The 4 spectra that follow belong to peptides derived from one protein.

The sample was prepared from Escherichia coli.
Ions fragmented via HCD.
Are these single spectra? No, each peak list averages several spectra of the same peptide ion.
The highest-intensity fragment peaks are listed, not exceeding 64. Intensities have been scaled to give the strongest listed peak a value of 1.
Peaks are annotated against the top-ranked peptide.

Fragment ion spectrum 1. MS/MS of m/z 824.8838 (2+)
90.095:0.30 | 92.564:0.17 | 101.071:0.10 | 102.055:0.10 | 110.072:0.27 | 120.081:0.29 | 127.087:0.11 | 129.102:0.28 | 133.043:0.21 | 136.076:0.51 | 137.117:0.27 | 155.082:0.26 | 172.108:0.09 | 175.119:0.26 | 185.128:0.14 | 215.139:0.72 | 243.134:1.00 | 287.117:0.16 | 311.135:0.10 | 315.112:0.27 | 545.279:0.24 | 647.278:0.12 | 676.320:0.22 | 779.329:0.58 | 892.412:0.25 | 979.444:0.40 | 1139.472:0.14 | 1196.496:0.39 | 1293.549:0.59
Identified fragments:
m/z 175.119: y1 +R
m/z 545.279: y5
m/z 676.320: y6 +M
m/z 779.329: y7 +C
m/z 892.412: y8 +L
m/z 979.444: y9 +S
m/z 1139.472: y10 +C[Carbamidomethyl]
m/z 1196.496: y11 +G
m/z 1293.549: y12 +P
m/z 647.278: y12^2+
m/z 243.134: b2 +IE
m/z 215.139: a2
m/z 127.087: internal PG-CO
m/z 155.082: internal PG
m/z 315.112: internal PGC[Carbamidomethyl]
m/z 101.071: Q immonium
m/z 102.055: E immonium
m/z 133.043: C(cam) immonium
Proposed peptide: IEIPGC[Carbamidomethyl]SLCMGNQAR
Estimated confidence: confident
Could also be: none

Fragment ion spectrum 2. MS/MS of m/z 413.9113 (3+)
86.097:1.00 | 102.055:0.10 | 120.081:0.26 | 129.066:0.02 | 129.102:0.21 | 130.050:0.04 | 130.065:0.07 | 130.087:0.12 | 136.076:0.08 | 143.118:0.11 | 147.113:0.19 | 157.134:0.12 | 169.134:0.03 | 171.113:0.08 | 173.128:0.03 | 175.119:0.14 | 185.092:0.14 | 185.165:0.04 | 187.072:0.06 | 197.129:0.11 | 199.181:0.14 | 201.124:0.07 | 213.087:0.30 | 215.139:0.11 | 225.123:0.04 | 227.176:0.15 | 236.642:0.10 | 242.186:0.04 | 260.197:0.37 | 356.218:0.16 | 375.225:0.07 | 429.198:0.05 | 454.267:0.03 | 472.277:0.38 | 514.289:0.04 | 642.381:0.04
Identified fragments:
m/z 147.113: y1 +K
m/z 260.197: y2 +L
m/z 375.225: y3 +D
m/z 472.277: y4 +P
m/z 236.642: y4^2+
m/z 642.381: y6 +GL
m/z 227.176: b2 +IL
m/z 356.218: b3 +E
m/z 129.102: y1-H2O
m/z 130.087: y1-NH3
m/z 242.186: y2-H2O
m/z 454.267: y4-H2O
m/z 199.181: a2
m/z 143.118: internal GL-CO
m/z 171.113: internal GL
m/z 185.092: internal PD-CO
m/z 187.072: internal EG
m/z 213.087: internal PD
m/z 429.198: internal EIEG
m/z 86.097: L/I immonium
m/z 102.055: E immonium
Proposed peptide: ILEIEGLPDLK
Estimated confidence: confident
Could also be: none

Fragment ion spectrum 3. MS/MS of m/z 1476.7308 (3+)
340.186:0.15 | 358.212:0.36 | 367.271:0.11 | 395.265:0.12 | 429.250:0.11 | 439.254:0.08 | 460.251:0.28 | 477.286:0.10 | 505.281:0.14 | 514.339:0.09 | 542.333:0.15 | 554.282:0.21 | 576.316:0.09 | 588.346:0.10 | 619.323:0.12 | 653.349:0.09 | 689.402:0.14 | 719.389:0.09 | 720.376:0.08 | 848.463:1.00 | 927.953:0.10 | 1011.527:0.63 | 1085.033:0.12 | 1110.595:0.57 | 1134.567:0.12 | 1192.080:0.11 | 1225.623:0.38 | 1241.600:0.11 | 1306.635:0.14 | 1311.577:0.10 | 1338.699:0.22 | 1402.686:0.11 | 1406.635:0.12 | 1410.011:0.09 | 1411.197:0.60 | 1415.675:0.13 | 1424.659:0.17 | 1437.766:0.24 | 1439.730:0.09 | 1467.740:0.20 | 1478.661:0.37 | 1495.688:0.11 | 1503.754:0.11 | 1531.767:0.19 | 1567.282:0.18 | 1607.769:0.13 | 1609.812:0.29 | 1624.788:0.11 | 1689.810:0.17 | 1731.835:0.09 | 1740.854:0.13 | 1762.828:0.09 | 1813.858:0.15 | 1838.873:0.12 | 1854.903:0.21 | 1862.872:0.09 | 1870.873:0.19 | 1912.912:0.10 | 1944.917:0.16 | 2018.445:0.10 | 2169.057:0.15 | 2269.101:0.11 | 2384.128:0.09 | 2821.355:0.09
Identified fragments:
m/z 460.251: y4
m/z 588.346: y5 +K
m/z 848.463: y7 +PY
m/z 1011.527: y8 +Y
m/z 1110.595: y9 +V
m/z 1225.623: y10 +D
m/z 1338.699: y11 +I
m/z 1437.766: y12 +V
m/z 719.389: y12^2+
m/z 1609.812: y14 +GD
m/z 1740.854: y15 +M
m/z 1854.903: y16 +N
m/z 927.953: y16^2+
m/z 2169.057: y19 +SNL
m/z 1085.033: y19^2+
m/z 1134.567: y20^2+ +V
m/z 1192.080: y21^2+ +D
m/z 1241.600: y22^2+ +V
m/z 2821.355: y25 +PIE
m/z 1411.197: y25^2+
m/z 1467.740: y26^2+ +L
m/z 1531.767: y28^2+ +GA
m/z 1567.282: y29^2+ +A
m/z 1624.788: y30^2+ +D
m/z 1762.828: y32^2+ +M[Oxidation]E
m/z 395.265: b4
m/z 542.333: b5 +F
m/z 689.402: b6 +F
m/z 1607.769: b15
m/z 1402.686: y25-NH3^2+
m/z 1406.635: b13-NH3
m/z 367.271: a4
m/z 514.339: a5
m/z 340.186: internal PIE
m/z 358.212: internal PIF
m/z 429.250: internal APIF
m/z 439.254: internal PIEV
m/z 505.281: internal PIFF
m/z 554.282: internal PIEVD
m/z 619.323: internal PIFFN
m/z 653.349: internal PIEVDV
m/z 720.376: internal PIFFNT
Proposed peptide: IAPIFFNTM[Oxidation]EDAGALPIEVDVSNLNMGDVIDVYPYKGEVR
Estimated confidence: confident
Could also be: none

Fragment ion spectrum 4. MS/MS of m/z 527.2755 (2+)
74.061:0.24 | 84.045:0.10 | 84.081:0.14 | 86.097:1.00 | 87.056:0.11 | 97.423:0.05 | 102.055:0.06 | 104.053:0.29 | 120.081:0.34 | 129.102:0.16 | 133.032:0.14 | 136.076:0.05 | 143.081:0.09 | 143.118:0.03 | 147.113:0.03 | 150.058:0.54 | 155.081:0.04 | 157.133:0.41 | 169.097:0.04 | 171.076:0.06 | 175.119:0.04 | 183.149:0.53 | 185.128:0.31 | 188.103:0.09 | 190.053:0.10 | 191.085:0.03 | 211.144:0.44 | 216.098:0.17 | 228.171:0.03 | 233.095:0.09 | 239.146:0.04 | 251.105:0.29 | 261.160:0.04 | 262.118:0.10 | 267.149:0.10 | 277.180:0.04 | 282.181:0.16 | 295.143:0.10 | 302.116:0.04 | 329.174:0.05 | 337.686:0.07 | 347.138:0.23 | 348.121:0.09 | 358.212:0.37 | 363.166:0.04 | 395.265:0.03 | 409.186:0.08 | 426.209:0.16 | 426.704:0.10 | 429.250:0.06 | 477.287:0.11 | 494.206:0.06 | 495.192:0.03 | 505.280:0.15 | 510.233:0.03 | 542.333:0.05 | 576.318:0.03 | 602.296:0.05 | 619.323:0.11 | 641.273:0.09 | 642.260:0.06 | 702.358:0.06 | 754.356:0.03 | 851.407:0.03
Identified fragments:
m/z 150.058: y1 +M
m/z 251.105: y2 +T
m/z 185.128: b2 +IA
m/z 282.181: b3 +P
m/z 395.265: b4 +I
m/z 542.333: b5 +F
m/z 233.095: y2-H2O
m/z 347.138: y3-H2O
m/z 348.121: y3-NH3
m/z 494.206: y4-H2O
m/z 495.192: y4-NH3
m/z 641.273: y5-H2O
m/z 642.260: y5-NH3
m/z 754.356: y6-H2O
m/z 851.407: y7-H2O
m/z 157.133: a2
m/z 169.097: internal AP
m/z 183.149: internal PI-CO
m/z 188.103: internal NT-CO
m/z 211.144: internal PI
m/z 216.098: internal NT
m/z 261.160: internal IF
m/z 262.118: internal FN
m/z 267.149: internal FF-CO
m/z 295.143: internal FF
m/z 358.212: internal PIF
m/z 363.166: internal FNT
m/z 409.186: internal FFN
m/z 429.250: internal APIF
m/z 505.280: internal PIFF
m/z 510.233: internal FFNT
m/z 619.323: internal PIFFN
m/z 74.061: T immonium
m/z 86.097: L/I immonium
m/z 87.056: N immonium
m/z 104.053: M immonium
m/z 120.081: F immonium
Proposed peptide: IAPIFFNTM
Estimated confidence: confident
Could also be: none

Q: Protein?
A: Aconitate hydratase B (acnB, P36683).

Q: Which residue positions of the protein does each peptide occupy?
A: IAPIFFNTM (278-286), IAPIFFNTMEDAGALPIEVDVSNLNMGDVIDVYPYKGEVR (278-317), ILEIEGLPDLK (578-588), IEIPGCSLCMGNQAR (764-778).

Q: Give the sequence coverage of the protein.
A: 66/865 residues (8%).